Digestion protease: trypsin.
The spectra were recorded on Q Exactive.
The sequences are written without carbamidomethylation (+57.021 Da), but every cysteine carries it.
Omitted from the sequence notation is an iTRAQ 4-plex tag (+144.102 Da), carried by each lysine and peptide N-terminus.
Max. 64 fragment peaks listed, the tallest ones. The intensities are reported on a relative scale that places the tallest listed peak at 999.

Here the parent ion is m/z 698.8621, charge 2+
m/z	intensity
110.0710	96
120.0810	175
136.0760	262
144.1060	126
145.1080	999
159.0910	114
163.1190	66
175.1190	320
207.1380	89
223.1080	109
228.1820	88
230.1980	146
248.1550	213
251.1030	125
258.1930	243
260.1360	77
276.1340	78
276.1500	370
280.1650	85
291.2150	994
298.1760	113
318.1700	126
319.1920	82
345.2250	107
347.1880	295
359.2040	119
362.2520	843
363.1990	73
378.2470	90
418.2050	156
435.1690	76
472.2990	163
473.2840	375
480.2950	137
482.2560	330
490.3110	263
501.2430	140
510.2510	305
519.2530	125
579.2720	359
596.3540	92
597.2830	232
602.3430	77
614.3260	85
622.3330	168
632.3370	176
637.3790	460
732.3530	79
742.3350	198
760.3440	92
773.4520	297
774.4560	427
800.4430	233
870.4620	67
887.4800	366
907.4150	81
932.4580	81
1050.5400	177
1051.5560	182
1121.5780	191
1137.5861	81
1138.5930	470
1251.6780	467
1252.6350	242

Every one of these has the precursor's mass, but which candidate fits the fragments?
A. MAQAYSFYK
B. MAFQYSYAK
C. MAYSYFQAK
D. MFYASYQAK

C
Count of matched b and y ions: 5 for A, 6 for B, 15 for C and 6 for D.

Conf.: confident, 99%
Fragment annotation: 120.0810: immonium F | 136.0760: immonium Y | 145.1080: cleaved tag | 223.1080: internal YS-CO | 248.1550: a1 | 251.1030: internal YS | 276.1340: internal FQ | 276.1500: b1 | 291.2150: y1 | 319.1920: y4 2+ | 345.2250: y2-NH3 | 347.1880: b2 | 362.2520: y2 | 472.2990: y3-H2O | 473.2840: y3-NH3 | 482.2560: a3 | 490.3110: y3 | 510.2510: b3 | 579.2720: b4-H2O | 597.2830: b4 | 637.3790: y4 | 732.3530: a5 | 742.3350: b5-H2O | 760.3440: b5 | 800.4430: y5 | 887.4800: y6 | 907.4150: b6 | 1050.5400: y7 | 1121.5780: y8